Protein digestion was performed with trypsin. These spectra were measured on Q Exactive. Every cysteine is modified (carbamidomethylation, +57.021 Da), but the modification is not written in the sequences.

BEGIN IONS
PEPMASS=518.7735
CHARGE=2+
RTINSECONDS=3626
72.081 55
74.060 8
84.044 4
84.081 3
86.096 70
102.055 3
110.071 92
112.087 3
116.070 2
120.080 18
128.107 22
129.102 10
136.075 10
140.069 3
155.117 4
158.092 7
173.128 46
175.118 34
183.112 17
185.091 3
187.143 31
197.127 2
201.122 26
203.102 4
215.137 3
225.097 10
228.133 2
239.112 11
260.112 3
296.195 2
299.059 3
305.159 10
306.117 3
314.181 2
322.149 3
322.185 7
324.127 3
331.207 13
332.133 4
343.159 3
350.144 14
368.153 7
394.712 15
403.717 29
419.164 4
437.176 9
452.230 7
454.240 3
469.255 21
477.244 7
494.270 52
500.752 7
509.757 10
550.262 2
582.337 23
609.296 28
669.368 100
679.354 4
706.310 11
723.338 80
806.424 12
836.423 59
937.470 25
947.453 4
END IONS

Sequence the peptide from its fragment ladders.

Converting the precursor at m/z 518.7735 (2+) to neutral mass gives 1035.532 Da.

y series (read from the C-terminus; start 19.018, water plus a proton):
y1 175.118: +156.100 = R
y? 331.207: +156.089 = maybe R, or G + V; order not shown
y? 494.270: +163.063 = Y
y? 609.296: +115.026 = D
y? 723.338: +114.042 = N
y? 836.423: +113.085 = L/I
y? 937.470: +101.047 = T
Final y -> MH+: 99.07 = V

Combined: VTLNDY<156.089>R. These steps give only the mass of each gap. I and L are not distinguished.

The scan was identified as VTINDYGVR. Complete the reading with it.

156.089 = GV (calculated 156.090)
The whole peptide comes to 1035.535 Da, against 1035.532 measured.

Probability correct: 0.99
Matched peaks: 175.118 is y1, 331.207 is y3, 494.270 is y4, 609.296 is y5, 723.338 is y6, 836.423 is y7, 937.470 is y8, 201.122 is b2, 158.092 is y1-17, 314.181 is y3-17, 477.244 is y4-17, 706.310 is y6-17, 183.112 is b2-18, 296.195 is b3-18, 173.128 is a2, 187.143 is int(TI-28), 197.127 is int(TI-18), 215.137 is int(TI), 228.133 is int(IN), 343.159 is int(IND), 72.081 is V immonium, 74.060 is T immonium, 86.096 is L/I immonium, 112.087 is R-17 immonium, 136.075 is Y immonium